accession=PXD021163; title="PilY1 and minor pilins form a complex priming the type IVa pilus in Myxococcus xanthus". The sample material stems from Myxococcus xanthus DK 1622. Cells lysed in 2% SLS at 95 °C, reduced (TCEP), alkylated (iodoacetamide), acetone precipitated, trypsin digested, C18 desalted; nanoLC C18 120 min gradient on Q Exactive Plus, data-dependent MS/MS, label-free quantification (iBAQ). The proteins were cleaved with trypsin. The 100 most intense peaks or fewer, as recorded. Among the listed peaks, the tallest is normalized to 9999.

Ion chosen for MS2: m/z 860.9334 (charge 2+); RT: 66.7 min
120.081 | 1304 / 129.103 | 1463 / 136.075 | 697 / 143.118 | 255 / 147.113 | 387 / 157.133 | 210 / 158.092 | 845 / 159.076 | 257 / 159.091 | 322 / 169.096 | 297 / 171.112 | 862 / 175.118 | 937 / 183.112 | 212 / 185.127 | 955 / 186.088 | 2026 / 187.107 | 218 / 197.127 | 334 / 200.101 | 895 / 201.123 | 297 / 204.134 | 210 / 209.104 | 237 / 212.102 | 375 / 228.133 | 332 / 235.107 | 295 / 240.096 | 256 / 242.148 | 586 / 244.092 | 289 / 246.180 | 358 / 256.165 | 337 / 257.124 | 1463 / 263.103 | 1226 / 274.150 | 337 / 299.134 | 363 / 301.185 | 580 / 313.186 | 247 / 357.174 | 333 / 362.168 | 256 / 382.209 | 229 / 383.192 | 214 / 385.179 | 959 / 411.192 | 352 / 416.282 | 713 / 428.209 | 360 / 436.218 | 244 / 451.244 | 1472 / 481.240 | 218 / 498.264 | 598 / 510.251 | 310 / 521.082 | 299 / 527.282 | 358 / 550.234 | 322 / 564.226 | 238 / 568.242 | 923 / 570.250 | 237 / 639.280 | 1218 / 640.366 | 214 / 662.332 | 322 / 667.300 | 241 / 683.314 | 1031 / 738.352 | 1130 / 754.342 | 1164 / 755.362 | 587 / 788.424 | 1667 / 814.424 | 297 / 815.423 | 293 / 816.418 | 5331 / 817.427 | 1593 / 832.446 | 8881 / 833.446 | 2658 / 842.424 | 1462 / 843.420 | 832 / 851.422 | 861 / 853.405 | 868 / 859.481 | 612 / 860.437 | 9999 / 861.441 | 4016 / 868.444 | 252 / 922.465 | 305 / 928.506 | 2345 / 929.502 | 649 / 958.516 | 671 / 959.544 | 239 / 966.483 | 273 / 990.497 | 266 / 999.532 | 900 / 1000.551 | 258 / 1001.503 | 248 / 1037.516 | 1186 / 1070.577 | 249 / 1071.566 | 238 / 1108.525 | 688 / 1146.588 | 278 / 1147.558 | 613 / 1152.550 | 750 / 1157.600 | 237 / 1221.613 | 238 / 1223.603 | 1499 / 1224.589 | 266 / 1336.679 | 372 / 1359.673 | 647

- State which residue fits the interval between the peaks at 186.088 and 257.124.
  Observed 71.036, residue mass 71.037, matched to alanine (A).

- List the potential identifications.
  NAAQLADALVAGNTSHAP
Match confidence: almost certain, 99%
Close rivals: n/a

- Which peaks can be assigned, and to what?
  158.092 is a2; 169.096 is y2-H2O; 186.088 is b2; 187.107 is y2; 228.133 is internal-VAG; 240.096 is b3-NH3; 257.124 is b3; 313.186 is internal-AQL; 385.179 is b4; 411.192 is y4; 428.209 is internal-QLAD; 481.240 is b5-NH3; 498.264 is b5; 667.300 is b7-NH3; 683.314 is y7; 738.352 is b8-NH3; 754.342 is y8; 755.362 is b8; 851.422 is b9-NH3; 853.405 is y9; 868.444 is b9; 966.483 is y10; 1037.516 is y11; 1152.550 is y12; 1223.603 is y13; 1336.679 is y14

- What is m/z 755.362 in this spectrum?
  m/z 755.362 is identified as b8, representing the first 8 residues (NAAQLADA), charge 1+.